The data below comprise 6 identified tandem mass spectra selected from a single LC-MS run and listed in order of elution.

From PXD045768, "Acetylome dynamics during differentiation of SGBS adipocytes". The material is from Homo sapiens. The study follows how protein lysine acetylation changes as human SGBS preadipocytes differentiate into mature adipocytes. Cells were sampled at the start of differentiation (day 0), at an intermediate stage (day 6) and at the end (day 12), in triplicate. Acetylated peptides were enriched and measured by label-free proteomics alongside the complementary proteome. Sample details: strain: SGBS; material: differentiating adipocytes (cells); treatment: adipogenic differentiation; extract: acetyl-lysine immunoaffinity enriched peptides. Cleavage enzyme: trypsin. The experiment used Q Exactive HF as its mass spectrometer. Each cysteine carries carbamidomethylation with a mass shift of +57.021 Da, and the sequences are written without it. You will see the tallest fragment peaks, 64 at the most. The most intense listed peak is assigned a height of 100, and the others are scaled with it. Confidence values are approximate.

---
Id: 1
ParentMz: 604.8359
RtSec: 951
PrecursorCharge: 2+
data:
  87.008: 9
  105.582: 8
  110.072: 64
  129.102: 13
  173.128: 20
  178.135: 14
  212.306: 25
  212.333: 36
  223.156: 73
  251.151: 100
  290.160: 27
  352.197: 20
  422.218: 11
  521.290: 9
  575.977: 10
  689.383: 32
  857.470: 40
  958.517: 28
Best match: HLTPAPAVSSTK
Reliability: 0.90
Alternative assignments: none found
Elemental formula: C53H89N15O17
Error: +1.0 ppm
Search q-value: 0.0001
Source protein: Perilipin-1 (PLIN1, O60240)
Residues: 366-377
Neutral mass: 1207.657 Da
Specificity: one end was not made by the enzyme
Labelled peaks: 110.07 [immonium H], 129.10 [y1-H2O], 223.16 [a2], 251.15 [b2], 352.20 [b3], 422.22 [y4], 521.29 [y5], 689.38 [y7], 857.47 [y9], 958.52 [y10]

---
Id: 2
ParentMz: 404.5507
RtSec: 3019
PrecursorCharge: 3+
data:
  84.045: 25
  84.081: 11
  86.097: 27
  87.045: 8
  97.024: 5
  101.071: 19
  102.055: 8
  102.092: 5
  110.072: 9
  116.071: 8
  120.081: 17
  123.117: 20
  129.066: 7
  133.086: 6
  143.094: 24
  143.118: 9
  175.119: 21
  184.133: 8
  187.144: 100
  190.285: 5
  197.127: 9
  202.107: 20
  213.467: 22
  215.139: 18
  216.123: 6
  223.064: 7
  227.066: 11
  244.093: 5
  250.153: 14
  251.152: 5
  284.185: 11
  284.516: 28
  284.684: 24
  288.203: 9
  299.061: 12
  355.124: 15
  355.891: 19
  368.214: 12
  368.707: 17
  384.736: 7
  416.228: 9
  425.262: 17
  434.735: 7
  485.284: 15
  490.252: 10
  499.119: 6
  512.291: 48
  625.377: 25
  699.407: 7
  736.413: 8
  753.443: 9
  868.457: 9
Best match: TLEDQLSHLR
Reliability: 0.99
Alternative assignments: none found
Elemental formula: C51H86N16O18
Error: -0.3 ppm
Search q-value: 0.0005
Source protein: Alpha-actinin-1 (ACTN1, P12814)
Residues: 663-672
Neutral mass: 1210.630 Da
Specificity: one end was not made by the enzyme
Labelled peaks: 84.05 [immonium E-H2O], 86.10 [immonium L/I], 101.07 [immonium Q], 102.06 [immonium E], 110.07 [immonium H], 175.12 [y1], 187.14 [a2], 197.13 [b2-H2O], 215.14 [b2], 244.09 [DQ internal], 251.15 [HL internal], 288.20 [y2], 368.21 [y6-H2O 2+], 368.71 [y6-NH3 2+], 425.26 [y3], 434.74 [y7 2+], 490.25 [y8-H2O 2+], 512.29 [y4], 625.38 [y5], 736.41 [y6-NH3], 753.44 [y6], 868.46 [y7]

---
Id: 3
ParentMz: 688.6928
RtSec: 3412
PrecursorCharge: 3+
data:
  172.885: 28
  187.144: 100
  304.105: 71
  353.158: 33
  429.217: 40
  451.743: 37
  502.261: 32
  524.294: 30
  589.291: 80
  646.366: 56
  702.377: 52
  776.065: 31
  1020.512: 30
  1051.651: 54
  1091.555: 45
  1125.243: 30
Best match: HPNIVINNAAGNFISPTER
Reliability: 0.90
Alternative assignments: none found
Elemental formula: C90H142N28O28
Error: +0.8 ppm
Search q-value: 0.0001
Source protein: 2,4-dienoyl-CoA reductase [(3E)-enoyl-CoA-producing], mitochondrial (DECR1, Q16698)
Residues: 137-155
Neutral mass: 2063.057 Da
Specificity: one end was not made by the enzyme
Labelled peaks: 451.74 [b8 2+], 502.26 [y4], 589.29 [y5], 702.38 [y6], 1020.51 [y9], 1091.56 [y10]

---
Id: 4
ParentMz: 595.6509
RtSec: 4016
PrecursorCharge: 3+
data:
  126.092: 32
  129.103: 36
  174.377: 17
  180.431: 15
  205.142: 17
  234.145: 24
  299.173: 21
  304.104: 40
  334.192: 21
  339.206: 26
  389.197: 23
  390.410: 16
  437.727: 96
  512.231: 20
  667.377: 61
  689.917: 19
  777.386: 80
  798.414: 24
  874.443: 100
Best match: SPLQK[+42.0106]AMLPPNSFQGK
Reliability: 0.85
Alternative assignments: none of these [0.15]
Elemental formula: C80H129N21O23S
Error: +1.0 ppm
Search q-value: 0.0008
Source protein: 2,4-dienoyl-CoA reductase [(3E)-enoyl-CoA-producing], mitochondrial (DECR1, Q16698)
Residues: 45-60
Neutral mass: 1783.931 Da
Specificity: one end was not made by the enzyme
Labelled peaks: 126.09 [immonium K(ac)-NH3], 129.10 [y1-H2O], 299.17 [QK[+42.0106] internal], 334.19 [b6 2+], 339.21 [PLQ internal], 389.20 [y7 2+], 437.73 [y8 2+], 667.38 [b6], 777.39 [y7], 798.41 [b7], 874.44 [y8]

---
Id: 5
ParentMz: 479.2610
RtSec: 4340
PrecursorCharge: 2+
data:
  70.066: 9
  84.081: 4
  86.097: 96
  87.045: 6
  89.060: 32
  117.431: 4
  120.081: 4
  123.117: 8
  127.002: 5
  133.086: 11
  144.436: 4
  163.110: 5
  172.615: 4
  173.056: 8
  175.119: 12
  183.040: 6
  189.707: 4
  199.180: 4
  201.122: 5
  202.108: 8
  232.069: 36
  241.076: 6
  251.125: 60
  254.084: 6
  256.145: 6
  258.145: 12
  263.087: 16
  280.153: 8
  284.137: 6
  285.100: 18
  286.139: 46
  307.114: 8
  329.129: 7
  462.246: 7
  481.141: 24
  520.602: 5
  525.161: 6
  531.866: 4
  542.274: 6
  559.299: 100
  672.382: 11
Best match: DGLIPWTR
Reliability: 0.98
Alternative assignments: none found
Elemental formula: C44H68N12O12
Error: -0.5 ppm
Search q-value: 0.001
Source protein: Signal transducer and activator of transcription 1-alpha/beta (STAT1, P42224)
Residues: 534-541
Neutral mass: 956.507 Da
Specificity: one end was not made by the enzyme
Labelled peaks: 70.07 [immonium P], 86.10 [immonium L/I], 173.06 [b2], 175.12 [y1], 256.15 [PW-CO internal], 258.15 [a3], 280.15 [y4 2+], 284.14 [PW internal], 286.14 [b3], 462.25 [y3], 542.27 [y4-NH3], 559.30 [y4], 672.38 [y5]

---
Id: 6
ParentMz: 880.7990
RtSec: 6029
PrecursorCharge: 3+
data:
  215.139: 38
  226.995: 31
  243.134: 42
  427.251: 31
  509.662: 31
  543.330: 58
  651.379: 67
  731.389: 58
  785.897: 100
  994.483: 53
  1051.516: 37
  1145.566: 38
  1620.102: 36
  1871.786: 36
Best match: ELAILLGMLDPAEKDEK[+42.0106]GMPVTAR isolated at M+1
Reliability: 0.85
Alternative assignments: none of these [0.15]
Elemental formula: C115H195N29O37S2
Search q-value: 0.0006
Source protein: Peroxiredoxin-6 (PRDX6, P30041)
Residues: 109-132
Neutral mass: 2639.375 Da (M+1 peak)
Labelled peaks: 215.14 [a2], 243.13 [b2], 427.25 [b4], 543.33 [y5], 731.39 [y7], 785.90 [y14 2+], 1145.57 [y10]